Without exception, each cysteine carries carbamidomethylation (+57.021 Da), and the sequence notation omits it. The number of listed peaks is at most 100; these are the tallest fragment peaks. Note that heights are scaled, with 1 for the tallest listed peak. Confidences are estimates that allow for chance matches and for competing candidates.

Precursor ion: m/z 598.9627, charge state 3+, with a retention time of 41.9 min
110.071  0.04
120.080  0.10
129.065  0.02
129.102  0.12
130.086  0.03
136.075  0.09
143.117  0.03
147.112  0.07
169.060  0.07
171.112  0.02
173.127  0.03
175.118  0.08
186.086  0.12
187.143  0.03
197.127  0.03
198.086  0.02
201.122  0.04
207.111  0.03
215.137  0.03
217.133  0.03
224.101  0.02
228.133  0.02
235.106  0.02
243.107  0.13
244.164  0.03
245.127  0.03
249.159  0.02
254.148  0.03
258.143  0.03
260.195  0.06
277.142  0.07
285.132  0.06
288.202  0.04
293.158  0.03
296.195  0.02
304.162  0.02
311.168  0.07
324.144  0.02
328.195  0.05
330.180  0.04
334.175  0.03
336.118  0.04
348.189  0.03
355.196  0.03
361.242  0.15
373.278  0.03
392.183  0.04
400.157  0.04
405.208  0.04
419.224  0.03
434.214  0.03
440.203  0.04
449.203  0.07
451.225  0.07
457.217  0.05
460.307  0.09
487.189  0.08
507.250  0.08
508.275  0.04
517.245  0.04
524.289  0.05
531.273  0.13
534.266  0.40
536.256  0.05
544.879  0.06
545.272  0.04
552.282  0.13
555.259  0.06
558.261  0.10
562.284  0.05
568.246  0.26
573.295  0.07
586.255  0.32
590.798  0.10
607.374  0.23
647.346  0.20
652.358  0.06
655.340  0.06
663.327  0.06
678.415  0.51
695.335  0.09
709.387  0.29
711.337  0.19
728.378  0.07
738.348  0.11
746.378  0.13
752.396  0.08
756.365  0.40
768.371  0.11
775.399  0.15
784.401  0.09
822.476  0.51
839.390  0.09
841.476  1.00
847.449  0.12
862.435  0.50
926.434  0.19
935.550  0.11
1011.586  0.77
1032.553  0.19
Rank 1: HFDSVIGLSQLM[Oxidation]FER - very high, 99%
Molecular formula: C80H123N21O24S
Theoretical neutral mass: 1793.8771 Da
Share of listed intensity explained: 33%
Cleavages seen: 11 of 14
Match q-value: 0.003
Precursor neutral mass: 1793.866 Da
Peaks accounted for: 110.07 imm(H) | 120.08 imm(F) | 175.12 y1 | 258.14 internal GLS | 285.13 b2 | 304.16 y2 | 400.16 b3 | 451.23 y3 | 487.19 b4 | 534.27 b10-NH3^2 | 558.26 a5 | 568.25 b5-H2O | 586.26 b5 | 590.80 b11-NH3^2 | 647.35 y5-CH4SO | 711.34 y5 | 738.35 b7-H2O | 746.38 b13^2 | 756.37 b7 | 775.40 y6-CH4SO | 839.39 y6 | 862.44 y7-CH4SO | 926.43 y7

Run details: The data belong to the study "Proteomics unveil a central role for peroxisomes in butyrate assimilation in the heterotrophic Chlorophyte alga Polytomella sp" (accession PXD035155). Material from Polytomella sp. SAG 198.80 was analysed. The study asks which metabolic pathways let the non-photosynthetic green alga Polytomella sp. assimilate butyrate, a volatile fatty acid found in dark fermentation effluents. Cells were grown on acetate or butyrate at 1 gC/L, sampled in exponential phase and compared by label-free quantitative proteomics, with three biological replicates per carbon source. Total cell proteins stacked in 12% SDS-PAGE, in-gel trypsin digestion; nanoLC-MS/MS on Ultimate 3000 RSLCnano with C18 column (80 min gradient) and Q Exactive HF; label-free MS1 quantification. Experimental condition: strain: SAG 198.80; material: cells; medium: HAP medium with acetate (1 gC/L); time: exponential growth phase. The proteins had been digested by trypsin. Note that the instrument was Q Exactive HF.